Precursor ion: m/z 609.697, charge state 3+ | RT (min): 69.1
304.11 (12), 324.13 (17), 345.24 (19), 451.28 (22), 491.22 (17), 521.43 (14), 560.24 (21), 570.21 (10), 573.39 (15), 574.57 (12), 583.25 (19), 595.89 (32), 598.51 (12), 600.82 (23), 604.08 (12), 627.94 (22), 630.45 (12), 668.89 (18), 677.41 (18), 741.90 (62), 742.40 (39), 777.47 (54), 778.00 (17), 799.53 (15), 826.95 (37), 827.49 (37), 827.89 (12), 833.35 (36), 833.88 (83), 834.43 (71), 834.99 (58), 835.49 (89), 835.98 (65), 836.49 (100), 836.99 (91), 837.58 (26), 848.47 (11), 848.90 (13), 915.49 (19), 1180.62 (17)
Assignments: 345.24 y3 +AVR, 573.39 y5 +VE, 799.53 y7 +LL, 1180.62 y11, 491.22 b2 +[TMTpro]-GE, 324.13 b3++ +R, 627.94 b9++, 677.41 b10++ +V, 741.90 b11++ +E, 777.47 b12++ +A, 826.95 b13++ +V, 630.45 b3-NH3, 604.08 prec-H2O+++
Top hit: [TMTpro]-GERPVGQLLVEAVR (confidence 99%)
Modifications: a TMTpro tag on the N-terminus | Molecular formula: C74[13C]7H140N22[15N]2O23 | Theoretical neutral mass: 1826.0699 Da | Bonds covered: 8 of 13 | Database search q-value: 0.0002 | Neutral mass: 1826.069 Da | Residues the ladder does not order: G1-E2, P4-Q7

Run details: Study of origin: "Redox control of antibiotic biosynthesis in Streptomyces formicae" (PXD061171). Organism(s): Streptomyces formicae. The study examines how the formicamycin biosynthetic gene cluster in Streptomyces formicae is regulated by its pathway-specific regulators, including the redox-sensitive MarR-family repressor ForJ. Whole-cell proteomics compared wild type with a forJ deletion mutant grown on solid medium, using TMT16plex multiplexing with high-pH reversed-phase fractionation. Digestion: trypsin. The peptide ions were fragmented by CID; the mass spectrometer was Orbitrap Eclipse. Fragment masses are of low resolution, good to about 0.5 m/z.